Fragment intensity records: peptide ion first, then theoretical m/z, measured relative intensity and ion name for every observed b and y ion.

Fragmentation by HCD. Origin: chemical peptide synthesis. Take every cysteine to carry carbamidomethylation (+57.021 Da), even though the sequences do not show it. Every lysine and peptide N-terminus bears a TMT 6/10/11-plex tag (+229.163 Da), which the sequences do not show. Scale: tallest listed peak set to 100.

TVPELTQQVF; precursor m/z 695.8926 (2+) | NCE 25
166.086 11 y1
265.155 24 y2
331.218 1 b1
393.213 9 y3
430.286 45 b2
521.272 3 y4
622.320 3 y5
656.382 45 b4
769.466 100 b5
870.513 78 b6
961.499 5 y8
998.572 42 b7
1126.631 28 b8

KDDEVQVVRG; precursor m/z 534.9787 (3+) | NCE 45
232.140 12 y2
294.218 6 b1^2
331.209 11 y3
351.731 38 b2^2
409.245 100 b3^2
430.277 13 y4
473.766 96 b4^2
523.300 60 b5^2
558.336 18 y5
587.329 69 b6^2
636.864 6 b7^2
657.404 22 y6
686.398 2 b8^2
702.455 2 b2
786.447 37 y7
817.482 3 b3
901.474 23 y8
946.525 7 b4
1016.501 13 y9
1045.593 6 b5
1173.652 2 b6

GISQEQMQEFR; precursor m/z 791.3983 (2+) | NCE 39
175.119 100 y1
287.192 57 b1
322.187 87 y2
400.276 34 b2
451.230 14 y3
487.308 29 b3
579.289 14 y4
615.366 39 b4
710.329 24 y5
744.409 70 b5
838.388 31 y6
872.468 52 b6
1003.508 26 b7
1182.521 27 y9
1260.609 23 b9